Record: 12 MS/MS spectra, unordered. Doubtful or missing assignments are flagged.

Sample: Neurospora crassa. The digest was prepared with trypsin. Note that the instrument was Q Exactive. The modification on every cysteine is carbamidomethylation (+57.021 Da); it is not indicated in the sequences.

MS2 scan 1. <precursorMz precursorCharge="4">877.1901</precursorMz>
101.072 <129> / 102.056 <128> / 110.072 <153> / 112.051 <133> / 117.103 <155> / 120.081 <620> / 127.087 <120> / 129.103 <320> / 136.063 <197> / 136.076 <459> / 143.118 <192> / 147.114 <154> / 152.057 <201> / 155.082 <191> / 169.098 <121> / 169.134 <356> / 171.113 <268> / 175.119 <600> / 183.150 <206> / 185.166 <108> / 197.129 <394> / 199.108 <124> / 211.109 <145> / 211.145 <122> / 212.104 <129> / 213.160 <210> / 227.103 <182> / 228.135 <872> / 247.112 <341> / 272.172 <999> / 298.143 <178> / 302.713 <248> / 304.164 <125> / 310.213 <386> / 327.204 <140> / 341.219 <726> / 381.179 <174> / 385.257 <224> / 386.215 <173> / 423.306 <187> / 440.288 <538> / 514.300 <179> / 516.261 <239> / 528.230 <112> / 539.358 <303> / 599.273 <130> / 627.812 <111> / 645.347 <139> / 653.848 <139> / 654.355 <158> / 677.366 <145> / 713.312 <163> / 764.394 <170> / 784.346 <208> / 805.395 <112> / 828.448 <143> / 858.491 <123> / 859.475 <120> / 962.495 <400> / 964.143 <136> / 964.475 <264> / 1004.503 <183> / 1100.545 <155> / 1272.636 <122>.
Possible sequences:
#1 VQLVVPEATEANAPVLLVYEGPSS[+79.9663]PTSYEIPR (confidence 0.75)
#2 VQLVVPEATEANAPVLLVY[+79.9663]EGPSSPTSYEIPR (confidence 0.05)
#3 VQLVVPEAT[+79.9663]EANAPVLLVYEGPSSPTSYEIPR (confidence 0.05)
#4 none of these (confidence 0.15)
These differ only in where the modification sits.
Fragment annotation (first sequence): 101.07 [immonium Q], 102.06 [immonium E], 136.08 [immonium Y], 175.12 [y1], 211.11 [b2-NH3], 228.14 [b2], 272.17 [y2], 298.14 [PEA internal], 310.21 [PVL internal], 341.22 [b3], 385.26 [y3], 440.29 [b4], 514.30 [y4], 516.26 [y9-H3PO4²⁺], 528.23 [PEATE internal], 539.36 [b5], 599.27 [PEATEA internal], 677.37 [y5], 764.39 [y6], 962.50 [y8], 1272.64 [y12-H3PO4]

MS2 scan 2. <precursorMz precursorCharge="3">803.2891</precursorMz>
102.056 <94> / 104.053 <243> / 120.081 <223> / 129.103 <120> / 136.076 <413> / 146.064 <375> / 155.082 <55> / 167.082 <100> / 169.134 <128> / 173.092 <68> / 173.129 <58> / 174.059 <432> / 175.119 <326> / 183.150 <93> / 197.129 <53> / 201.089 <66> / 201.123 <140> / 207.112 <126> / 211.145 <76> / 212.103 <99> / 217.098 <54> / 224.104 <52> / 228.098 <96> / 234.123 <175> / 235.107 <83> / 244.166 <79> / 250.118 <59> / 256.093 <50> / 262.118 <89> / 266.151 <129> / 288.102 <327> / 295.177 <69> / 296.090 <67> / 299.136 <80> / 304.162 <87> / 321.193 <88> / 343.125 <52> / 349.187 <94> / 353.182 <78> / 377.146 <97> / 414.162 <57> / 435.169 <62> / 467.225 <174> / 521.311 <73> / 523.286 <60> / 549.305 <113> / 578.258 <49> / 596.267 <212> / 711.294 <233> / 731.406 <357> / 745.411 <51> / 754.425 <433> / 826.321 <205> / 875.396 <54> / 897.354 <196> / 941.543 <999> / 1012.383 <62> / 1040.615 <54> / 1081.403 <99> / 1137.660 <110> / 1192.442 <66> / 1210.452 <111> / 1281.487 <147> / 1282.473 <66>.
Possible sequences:
#1 [+42.0106]-MNFDSGTAYAES[+79.9663]DADDEYER (confidence 0.90)
Backbone bonds with an ion: 11 of 19
Fragment annotation: 102.06 [immonium E], 104.05 [immonium M], 120.08 [immonium F], 136.08 [immonium Y], 146.06 [a1], 155.08 [TA-H2O internal], 173.09 [TA internal], 174.06 [b1], 175.12 [y1], 201.09 [AE internal], 207.11 [AY-CO internal], 234.12 [NF-CO internal], 235.11 [AY internal], 262.12 [NF internal], 288.10 [b2], 304.16 [y2], 377.15 [NFD internal], 435.17 [b3], 467.23 [y3], 578.26 [y4-H2O], 596.27 [y4], 711.29 [y5], 826.32 [y6], 897.35 [y7], 1012.38 [y8], 1081.40 [y9-H3PO4], 1210.45 [y10-H3PO4], 1281.49 [y11-H3PO4]

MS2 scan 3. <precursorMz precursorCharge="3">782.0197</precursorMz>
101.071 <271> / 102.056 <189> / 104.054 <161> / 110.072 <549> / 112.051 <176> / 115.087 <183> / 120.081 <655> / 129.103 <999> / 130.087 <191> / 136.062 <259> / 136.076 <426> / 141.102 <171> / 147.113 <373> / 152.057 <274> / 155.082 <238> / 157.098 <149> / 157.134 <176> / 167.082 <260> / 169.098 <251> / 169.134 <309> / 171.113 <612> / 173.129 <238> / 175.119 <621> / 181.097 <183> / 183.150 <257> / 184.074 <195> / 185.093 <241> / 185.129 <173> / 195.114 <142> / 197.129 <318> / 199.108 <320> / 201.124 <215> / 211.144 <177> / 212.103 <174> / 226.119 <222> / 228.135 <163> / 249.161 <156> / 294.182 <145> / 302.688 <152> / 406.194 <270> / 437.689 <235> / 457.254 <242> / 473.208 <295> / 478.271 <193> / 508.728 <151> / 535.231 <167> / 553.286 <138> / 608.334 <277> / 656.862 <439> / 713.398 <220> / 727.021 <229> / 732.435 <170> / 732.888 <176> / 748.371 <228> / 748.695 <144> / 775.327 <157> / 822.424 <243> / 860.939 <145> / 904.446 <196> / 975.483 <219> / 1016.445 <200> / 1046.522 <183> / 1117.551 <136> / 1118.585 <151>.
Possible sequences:
#1 S[+79.9663]M[+15.9949]TNTGANVAALAAALQQESGDK (confidence 0.70)
#2 SM[+15.9949]TNT[+79.9663]GANVAALAAALQQESGDK (confidence 0.10)
#3 SM[+15.9949]T[+79.9663]NTGANVAALAAALQQESGDK (confidence 0.05)
These differ only in where the modification sits.
Fragment annotation (first sequence): 101.07 [immonium Q], 102.06 [immonium E], 104.05 [immonium M], 129.10 [y1-H2O], 130.09 [y1-NH3], 147.11 [y1], 406.19 [y4], 535.23 [y5], 904.45 [y8], 975.48 [y9], 1016.45 [b11-H3PO4], 1046.52 [y10], 1117.55 [y11]

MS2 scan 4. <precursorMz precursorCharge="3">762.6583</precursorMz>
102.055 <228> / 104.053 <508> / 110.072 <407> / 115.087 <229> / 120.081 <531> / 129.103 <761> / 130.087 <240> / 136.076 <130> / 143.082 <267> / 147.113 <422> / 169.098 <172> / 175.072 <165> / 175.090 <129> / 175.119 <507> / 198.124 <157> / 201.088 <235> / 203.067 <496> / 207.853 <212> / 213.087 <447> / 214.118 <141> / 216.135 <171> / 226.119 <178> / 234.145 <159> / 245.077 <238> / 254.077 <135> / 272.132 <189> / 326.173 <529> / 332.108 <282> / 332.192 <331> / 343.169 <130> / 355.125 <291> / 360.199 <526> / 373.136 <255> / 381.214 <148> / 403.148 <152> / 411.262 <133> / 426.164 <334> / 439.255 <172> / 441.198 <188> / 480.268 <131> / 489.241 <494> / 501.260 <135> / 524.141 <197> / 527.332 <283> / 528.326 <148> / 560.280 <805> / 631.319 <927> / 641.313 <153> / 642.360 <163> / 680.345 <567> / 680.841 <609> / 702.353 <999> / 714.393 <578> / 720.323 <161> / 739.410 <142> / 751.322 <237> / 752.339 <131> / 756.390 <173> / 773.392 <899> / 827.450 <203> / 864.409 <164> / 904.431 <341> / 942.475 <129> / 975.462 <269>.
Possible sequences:
#1 DSS[+79.9663]TAPDLISDEAMAAAAEANR (confidence 0.55)
#2 DSST[+79.9663]APDLISDEAMAAAAEANR (confidence 0.20)
#3 DSSTAPDLIS[+79.9663]DEAMAAAAEANR (confidence 0.15)
#4 DS[+79.9663]STAPDLISDEAMAAAAEANR (confidence 0.10)
These differ only in where the modification sits.
Fragment annotation (first sequence): 102.06 [immonium E], 104.05 [immonium M], 175.07 [a2], 175.12 [y1], 203.07 [b2], 214.12 [AAA internal], 272.13 [y2-NH3], 326.17 [PDL internal], 332.11 [SDE internal], 343.17 [y3-NH3], 360.20 [y3], 373.14 [b4-H3PO4], 403.15 [SDEA internal], 439.26 [PDLI internal], 489.24 [y4], 524.14 [b5-H2O], 560.28 [y5], 631.32 [y6], 641.31 [PDLISD internal], 702.35 [y7], 773.39 [y8], 864.41 [y17-NH3²⁺], 904.43 [y9], 975.46 [y10]

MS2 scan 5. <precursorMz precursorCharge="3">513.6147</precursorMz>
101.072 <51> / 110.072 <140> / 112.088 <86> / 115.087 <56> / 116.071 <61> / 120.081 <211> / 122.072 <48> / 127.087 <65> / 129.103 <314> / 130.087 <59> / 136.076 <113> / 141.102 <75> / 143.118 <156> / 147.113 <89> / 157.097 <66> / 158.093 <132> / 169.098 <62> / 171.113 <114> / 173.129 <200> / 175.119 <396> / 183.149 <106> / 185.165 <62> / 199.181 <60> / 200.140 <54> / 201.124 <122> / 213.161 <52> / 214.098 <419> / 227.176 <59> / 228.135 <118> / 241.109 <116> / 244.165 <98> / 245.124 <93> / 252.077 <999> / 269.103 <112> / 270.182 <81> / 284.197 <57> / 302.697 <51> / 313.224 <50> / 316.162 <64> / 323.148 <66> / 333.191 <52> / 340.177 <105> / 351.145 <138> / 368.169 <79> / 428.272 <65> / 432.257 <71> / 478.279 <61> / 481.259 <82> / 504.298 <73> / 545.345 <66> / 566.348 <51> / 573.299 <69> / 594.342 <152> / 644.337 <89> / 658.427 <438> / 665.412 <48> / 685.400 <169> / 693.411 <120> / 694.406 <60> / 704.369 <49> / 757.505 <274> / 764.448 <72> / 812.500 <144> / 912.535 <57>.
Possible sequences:
#1 APPSALNIATQSVNR (confidence 0.60)
#2 none of these (confidence 0.40)
Fragment annotation: 101.07 [immonium Q], 112.09 [immonium R-NH3], 141.10 [a2], 158.09 [y1-NH3], 169.10 [b2], 175.12 [y1], 704.37 [y6]

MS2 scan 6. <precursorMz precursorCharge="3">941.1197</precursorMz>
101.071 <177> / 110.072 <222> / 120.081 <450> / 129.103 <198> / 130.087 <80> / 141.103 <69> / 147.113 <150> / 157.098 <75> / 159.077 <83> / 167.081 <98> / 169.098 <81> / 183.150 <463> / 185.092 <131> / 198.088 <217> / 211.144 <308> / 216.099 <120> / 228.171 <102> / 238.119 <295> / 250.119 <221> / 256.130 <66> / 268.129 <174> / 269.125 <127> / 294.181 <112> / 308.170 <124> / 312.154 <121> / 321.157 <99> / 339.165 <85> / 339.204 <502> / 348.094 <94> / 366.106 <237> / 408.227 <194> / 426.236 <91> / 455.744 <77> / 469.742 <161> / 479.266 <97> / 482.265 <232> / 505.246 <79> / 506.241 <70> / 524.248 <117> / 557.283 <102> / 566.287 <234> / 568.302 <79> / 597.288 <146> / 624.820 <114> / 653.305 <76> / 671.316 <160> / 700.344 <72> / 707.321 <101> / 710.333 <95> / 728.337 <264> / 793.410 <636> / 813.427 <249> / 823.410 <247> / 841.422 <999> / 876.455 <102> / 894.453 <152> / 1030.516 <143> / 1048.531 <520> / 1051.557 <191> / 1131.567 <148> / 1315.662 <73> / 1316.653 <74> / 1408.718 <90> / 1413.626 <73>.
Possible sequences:
#1 LGHSEFGLPIQSAAPST[+79.9663]PGTPVDSTFK (confidence 0.95)
Backbone bonds with an ion: 15 of 26
Fragment annotation: 101.07 [immonium Q], 110.07 [immonium H], 120.08 [immonium F], 129.10 [y1-H2O], 130.09 [y1-NH3], 141.10 [AP-CO internal], 147.11 [y1], 157.10 [PS-CO internal], 159.08 [SA internal], 167.08 [PS-H2O internal], 169.10 [AP internal], 183.15 [LP-CO internal], 185.09 [PS internal], 198.09 [QS-H2O internal], 211.14 [LP internal], 216.10 [QS internal], 238.12 [APS-H2O internal], 256.13 [APS internal], 294.18 [y2], 308.17 [b3], 312.15 [PVD internal], 339.20 [PIQ internal], 348.09 [PST[+79.9663]-H2O internal], 366.11 [PST[+79.9663] internal], 426.24 [PIQS internal], 469.74 [b9²⁺], 482.27 [y4], 506.24 [b5-H2O], 524.25 [b5], 566.29 [y11-H3PO4²⁺], 597.29 [y5], 624.82 [b12-H2O²⁺], 653.31 [b6-H2O], 671.32 [b6], 700.34 [a7], 707.32 [y13²⁺], 710.33 [b7-H2O], 728.34 [b7], 793.41 [y7], 813.43 [a8], 823.41 [b8-H2O], 841.42 [b8], 876.46 [y8-H2O], 894.45 [y8], 1030.52 [y10-H2O], 1048.53 [y10], 1051.56 [b10], 1131.57 [y11-H3PO4], 1315.66 [y13-H3PO4], 1408.72 [b14], 1413.63 [y13]

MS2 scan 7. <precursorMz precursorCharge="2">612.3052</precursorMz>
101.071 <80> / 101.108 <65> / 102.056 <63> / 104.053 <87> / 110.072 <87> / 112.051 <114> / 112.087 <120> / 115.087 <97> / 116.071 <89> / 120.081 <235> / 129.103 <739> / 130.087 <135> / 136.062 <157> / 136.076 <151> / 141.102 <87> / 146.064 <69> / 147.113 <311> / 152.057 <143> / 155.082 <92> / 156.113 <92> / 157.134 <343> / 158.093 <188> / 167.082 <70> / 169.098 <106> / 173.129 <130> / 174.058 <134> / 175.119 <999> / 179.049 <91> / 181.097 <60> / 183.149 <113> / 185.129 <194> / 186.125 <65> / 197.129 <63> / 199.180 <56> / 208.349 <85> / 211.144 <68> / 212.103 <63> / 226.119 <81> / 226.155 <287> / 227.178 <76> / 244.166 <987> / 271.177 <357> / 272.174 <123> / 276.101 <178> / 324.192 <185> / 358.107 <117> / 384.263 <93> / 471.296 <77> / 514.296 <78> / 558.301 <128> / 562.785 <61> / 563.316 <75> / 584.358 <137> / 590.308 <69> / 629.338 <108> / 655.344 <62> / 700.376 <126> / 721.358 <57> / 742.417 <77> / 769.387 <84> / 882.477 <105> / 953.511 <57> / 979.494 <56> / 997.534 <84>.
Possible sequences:
#1 KGT[+79.9663]GTLDNLPK (confidence 0.55)
#2 KGTGT[+79.9663]LDNLPK (confidence 0.40)
These differ only in where the modification sits.
Fragment annotation (first sequence): 101.11 [a1], 129.10 [y1-H2O], 130.09 [y1-NH3], 147.11 [y1], 169.10 [b2-NH3], 186.13 [b2], 226.16 [y2-H2O], 244.17 [y2], 471.30 [y4], 563.32 [parent-H3PO4²⁺], 655.34 [b7-H3PO4], 769.39 [b8-H3PO4], 882.48 [b9-H3PO4], 997.53 [y10-H3PO4]

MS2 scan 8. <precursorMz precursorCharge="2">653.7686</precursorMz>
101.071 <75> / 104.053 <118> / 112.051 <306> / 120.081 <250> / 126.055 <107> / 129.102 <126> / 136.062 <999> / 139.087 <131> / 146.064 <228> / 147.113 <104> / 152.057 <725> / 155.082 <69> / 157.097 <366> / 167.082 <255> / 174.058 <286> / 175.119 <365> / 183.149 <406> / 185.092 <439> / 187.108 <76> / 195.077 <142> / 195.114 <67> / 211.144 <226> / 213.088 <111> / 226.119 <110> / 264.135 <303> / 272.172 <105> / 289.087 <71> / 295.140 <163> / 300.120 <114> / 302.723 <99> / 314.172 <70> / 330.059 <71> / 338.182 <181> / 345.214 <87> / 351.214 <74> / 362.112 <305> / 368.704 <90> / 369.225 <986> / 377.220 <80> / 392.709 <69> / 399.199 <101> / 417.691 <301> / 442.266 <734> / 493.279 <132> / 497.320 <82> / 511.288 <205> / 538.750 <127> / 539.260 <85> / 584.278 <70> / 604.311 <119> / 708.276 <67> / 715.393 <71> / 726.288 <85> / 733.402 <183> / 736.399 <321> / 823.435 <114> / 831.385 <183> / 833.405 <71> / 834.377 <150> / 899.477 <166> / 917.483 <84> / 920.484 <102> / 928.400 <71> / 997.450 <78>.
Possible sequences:
#1 [+42.0106]-MDPSPQS[+79.9663]PPTK (confidence 0.90)
Backbone bonds with an ion: 6 of 10
Fragment annotation: 101.07 [immonium Q], 104.05 [immonium M], 129.10 [y1-H2O], 146.06 [a1], 147.11 [y1], 174.06 [b1], 289.09 [b2], 300.12 [DPS internal], 345.21 [y3], 362.11 [S[+79.9663]PP internal], 368.70 [y7-H3PO4²⁺], 417.69 [y7²⁺], 442.27 [y4], 511.29 [y5-H3PO4], 736.40 [y7-H3PO4], 823.44 [y8-H3PO4], 834.38 [y7], 920.48 [y9-H3PO4]

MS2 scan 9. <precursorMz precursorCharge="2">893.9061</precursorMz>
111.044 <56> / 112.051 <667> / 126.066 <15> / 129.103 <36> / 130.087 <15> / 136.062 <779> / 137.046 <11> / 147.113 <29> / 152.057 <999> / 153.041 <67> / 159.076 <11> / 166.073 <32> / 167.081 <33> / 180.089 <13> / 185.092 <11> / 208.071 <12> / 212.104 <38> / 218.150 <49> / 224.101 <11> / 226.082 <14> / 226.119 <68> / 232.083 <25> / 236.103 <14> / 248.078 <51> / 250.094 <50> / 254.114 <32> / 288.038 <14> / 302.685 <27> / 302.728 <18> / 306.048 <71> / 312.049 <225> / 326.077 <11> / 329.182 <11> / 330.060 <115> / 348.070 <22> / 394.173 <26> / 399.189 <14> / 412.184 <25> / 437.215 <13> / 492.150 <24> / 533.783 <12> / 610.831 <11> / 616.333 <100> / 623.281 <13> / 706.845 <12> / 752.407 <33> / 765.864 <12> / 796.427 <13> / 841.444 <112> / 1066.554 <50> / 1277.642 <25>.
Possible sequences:
#1 TGS[+79.9663]PSPNPQPQPTAEAK (confidence 0.75)
#2 TGSPS[+79.9663]PNPQPQPTAEAK (confidence 0.10)
These differ only in where the modification sits.
Fragment annotation (first sequence): 129.10 [y1-H2O], 130.09 [y1-NH3], 147.11 [y1], 159.08 [b2], 218.15 [y2], 326.08 [b3], 329.18 [y3-H2O], 412.18 [b5-H3PO4], 492.15 [b5-H2O], 533.78 [y10²⁺], 616.33 [y6], 623.28 [b7-H3PO4], 841.44 [y8], 1066.55 [y10], 1277.64 [y12]

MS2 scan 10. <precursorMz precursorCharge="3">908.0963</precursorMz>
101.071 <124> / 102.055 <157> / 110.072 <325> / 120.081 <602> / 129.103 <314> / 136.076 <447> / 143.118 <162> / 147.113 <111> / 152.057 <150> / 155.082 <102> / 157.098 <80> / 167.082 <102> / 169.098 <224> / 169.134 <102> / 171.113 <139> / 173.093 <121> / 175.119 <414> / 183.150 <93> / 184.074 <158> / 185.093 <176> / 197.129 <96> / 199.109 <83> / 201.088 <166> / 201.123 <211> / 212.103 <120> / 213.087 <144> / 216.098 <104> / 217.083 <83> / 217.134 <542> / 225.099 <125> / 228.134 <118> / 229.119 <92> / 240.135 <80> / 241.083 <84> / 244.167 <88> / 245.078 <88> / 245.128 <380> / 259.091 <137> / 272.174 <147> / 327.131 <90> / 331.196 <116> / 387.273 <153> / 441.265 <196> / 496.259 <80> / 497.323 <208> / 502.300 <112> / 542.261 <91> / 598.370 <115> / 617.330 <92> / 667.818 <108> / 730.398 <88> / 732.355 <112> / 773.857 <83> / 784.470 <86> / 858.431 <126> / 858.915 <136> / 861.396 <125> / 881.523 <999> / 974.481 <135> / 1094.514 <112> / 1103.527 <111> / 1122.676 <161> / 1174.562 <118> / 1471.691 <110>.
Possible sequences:
#1 AES[+79.9663]PSDRSPDSEYVGALPSVTPPKR (confidence 0.50)
#2 AESPSDRS[+79.9663]PDSEYVGALPSVTPPKR (confidence 0.15)
#3 AESPS[+79.9663]DRSPDSEYVGALPSVTPPKR (confidence 0.10)
#4 AESPSDRSPDSEY[+79.9663]VGALPSVTPPKR (confidence 0.05)
#5 none of these (confidence 0.20)
These differ only in where the modification sits.
Fragment annotation (first sequence): 102.06 [immonium E], 136.08 [immonium Y], 173.09 [a2], 175.12 [y1], 201.09 [b2], 228.13 [VGA internal], 441.27 [y8²⁺], 497.32 [y4], 598.37 [y5], 784.47 [y7], 881.52 [y8], 1122.68 [y11]

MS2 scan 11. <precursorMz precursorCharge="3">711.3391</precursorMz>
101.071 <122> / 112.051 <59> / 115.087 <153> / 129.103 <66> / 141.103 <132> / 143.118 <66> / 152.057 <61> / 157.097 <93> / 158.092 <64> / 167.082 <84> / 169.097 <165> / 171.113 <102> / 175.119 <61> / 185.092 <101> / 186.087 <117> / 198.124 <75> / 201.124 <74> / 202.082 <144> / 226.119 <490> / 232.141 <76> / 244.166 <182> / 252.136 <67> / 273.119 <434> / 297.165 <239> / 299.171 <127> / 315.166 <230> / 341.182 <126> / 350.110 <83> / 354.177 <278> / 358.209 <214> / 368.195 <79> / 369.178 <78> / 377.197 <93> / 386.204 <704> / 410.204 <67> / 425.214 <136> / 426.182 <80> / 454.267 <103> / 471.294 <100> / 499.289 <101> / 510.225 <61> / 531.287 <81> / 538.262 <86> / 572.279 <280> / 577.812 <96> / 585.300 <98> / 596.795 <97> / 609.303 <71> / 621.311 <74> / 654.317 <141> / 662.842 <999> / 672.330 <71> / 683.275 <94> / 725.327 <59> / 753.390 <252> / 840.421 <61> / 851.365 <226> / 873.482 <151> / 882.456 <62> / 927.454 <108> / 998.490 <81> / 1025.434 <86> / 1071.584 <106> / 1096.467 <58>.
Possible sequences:
#1 ISNAIPSPQQASSPAGSQS[+79.9663]PK (confidence 0.95)
Backbone bonds with an ion: 10 of 20
Fragment annotation: 101.07 [immonium Q], 129.10 [y1-H2O], 157.10 [y3-H3PO4²⁺], 201.12 [b2], 226.12 [PAG internal], 244.17 [y2], 273.12 [SNA internal], 299.17 [NAI internal], 315.17 [b3], 354.18 [PQQ internal], 358.21 [a4], 368.20 [b4-H2O], 369.18 [b4-NH3], 377.20 [y8-H3PO4²⁺], 386.20 [b4], 410.20 [PSPQ internal], 425.21 [PQQA internal], 426.18 [y8²⁺], 471.29 [a5], 499.29 [b5], 538.26 [PSPQQ internal], 585.30 [y6-H3PO4], 609.30 [PSPQQA internal], 683.28 [y6], 725.33 [y14²⁺], 753.39 [y8-H3PO4], 840.42 [y9-H3PO4], 851.37 [y8], 927.45 [y10-H3PO4], 998.49 [y11-H3PO4], 1025.43 [y10], 1096.47 [y11]

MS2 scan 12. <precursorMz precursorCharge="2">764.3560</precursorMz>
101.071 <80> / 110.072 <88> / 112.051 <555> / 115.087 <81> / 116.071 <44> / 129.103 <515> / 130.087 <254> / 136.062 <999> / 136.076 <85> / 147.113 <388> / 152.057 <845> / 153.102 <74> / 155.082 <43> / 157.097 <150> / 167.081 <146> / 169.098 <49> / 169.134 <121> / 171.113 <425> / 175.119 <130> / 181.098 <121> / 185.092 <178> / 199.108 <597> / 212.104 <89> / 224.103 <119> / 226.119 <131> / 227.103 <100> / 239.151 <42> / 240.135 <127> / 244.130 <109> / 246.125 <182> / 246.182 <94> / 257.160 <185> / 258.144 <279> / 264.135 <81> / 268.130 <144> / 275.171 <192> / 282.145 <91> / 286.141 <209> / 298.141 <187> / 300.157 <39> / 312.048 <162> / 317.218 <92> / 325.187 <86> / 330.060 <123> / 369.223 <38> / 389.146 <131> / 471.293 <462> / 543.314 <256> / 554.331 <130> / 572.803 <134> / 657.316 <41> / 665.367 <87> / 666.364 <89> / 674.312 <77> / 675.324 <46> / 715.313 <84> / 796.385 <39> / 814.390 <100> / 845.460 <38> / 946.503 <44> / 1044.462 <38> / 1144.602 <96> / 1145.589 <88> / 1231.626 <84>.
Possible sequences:
#1 TPSPTTYQT[+79.9663]PVQK (confidence 0.95)
Backbone bonds with an ion: 5 of 12
Fragment annotation: 101.07 [immonium Q], 129.10 [y1-H2O], 130.09 [y1-NH3], 136.08 [immonium Y], 147.11 [y1], 171.11 [a2], 181.10 [b2-H2O], 199.11 [b2], 257.16 [y2-H2O], 258.14 [a3], 264.14 [PSP-H2O internal], 268.13 [b3-H2O], 275.17 [y2], 282.15 [PSP internal], 286.14 [b3], 300.16 [PTT internal], 325.19 [PVQ internal], 471.29 [y4], 554.33 [y5-H3PO4], 572.80 [y10-H3PO4²⁺], 845.46 [y7-H3PO4], 946.50 [y8-H3PO4], 1144.60 [y10-H3PO4], 1231.63 [y11-H3PO4]